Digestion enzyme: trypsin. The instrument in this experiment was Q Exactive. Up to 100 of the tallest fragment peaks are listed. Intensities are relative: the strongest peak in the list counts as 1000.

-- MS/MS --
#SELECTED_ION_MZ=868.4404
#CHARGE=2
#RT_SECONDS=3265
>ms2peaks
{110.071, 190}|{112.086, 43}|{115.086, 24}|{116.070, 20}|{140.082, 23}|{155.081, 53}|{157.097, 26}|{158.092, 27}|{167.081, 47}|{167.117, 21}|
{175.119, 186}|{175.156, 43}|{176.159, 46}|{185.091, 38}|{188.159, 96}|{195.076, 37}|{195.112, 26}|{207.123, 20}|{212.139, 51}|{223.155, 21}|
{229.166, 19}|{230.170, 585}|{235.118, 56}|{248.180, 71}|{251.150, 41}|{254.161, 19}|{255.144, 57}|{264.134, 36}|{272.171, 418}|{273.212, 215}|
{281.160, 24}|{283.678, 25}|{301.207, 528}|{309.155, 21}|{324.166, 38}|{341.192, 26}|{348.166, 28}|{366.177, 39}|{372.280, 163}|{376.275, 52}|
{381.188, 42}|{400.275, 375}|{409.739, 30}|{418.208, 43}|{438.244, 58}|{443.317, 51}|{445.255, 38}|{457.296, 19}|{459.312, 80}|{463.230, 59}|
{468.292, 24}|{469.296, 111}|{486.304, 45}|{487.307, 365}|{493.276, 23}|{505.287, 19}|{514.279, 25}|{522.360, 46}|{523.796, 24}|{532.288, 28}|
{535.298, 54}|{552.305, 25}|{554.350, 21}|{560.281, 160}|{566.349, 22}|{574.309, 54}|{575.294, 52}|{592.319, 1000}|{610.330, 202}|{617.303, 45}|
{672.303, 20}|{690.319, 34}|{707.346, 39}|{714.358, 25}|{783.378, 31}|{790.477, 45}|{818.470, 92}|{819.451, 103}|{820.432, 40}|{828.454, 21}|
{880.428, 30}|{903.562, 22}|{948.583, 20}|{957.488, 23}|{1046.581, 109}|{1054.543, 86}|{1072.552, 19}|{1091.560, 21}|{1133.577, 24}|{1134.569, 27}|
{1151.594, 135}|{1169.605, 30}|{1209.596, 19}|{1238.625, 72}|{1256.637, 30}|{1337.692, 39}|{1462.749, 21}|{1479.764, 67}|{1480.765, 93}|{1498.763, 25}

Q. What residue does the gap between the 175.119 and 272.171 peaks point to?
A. The difference is 97.052, which corresponds to proline (P), residue mass 97.053.

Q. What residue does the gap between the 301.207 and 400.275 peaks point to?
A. Difference 99.068, in line with valine (V) (residue mass 99.068).

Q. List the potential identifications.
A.
1. (tmt)-AVSPPHLDGPPS(ph)PR (prob. 0.99)

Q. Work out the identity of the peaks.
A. 110.071 = immonium H | 112.086 = immonium R-NH3 | 155.081 = int. GP | 157.097 = int. SP-CO | 158.092 = y1-NH3 | 167.081 = int. SP-H2O | 167.117 = int. PP-CO | 175.119 = y1 | 185.091 = int. SP | 195.112 = int. PP | 207.123 = int. PH-CO | 223.155 = int. HL-CO | 230.170 = tag ion | 235.118 = int. PH | 251.150 = int. HL | 254.161 = y2-H2O | 255.144 = y2-NH3 | 272.171 = y2 | 273.212 = a1 | 301.207 = b1 | 341.192 = y3-H3PO4 | 366.177 = int. HLD | 372.280 = a2 | 400.275 = b2 | 438.244 = y4-H3PO4 | 445.255 = int. PPHL | 459.312 = a3 | 463.230 = int. PHLD | 469.296 = b3-H2O | 487.307 = b3 | 523.796 = b8^2 | 535.298 = y5-H3PO4 | 552.305 = b9^2 | 560.281 = int. PPHLD | 566.349 = b4-H2O | 592.319 = y6-H3PO4 | 617.303 = int. PPHLDG | 707.346 = y7-H3PO4 | 790.477 = a6 | 818.470 = b6 | 819.451 = precursor-H3PO4^2 | 820.432 = y8-H3PO4 | 957.488 = y9-H3PO4 | 1046.581 = b8 | 1054.543 = y10-H3PO4 | 1151.594 = y11-H3PO4 | 1238.625 = y12-H3PO4 | 1337.692 = y13-H3PO4

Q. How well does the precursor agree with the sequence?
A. Against the calculated m/z of 868.4401, the error is +0.3 ppm.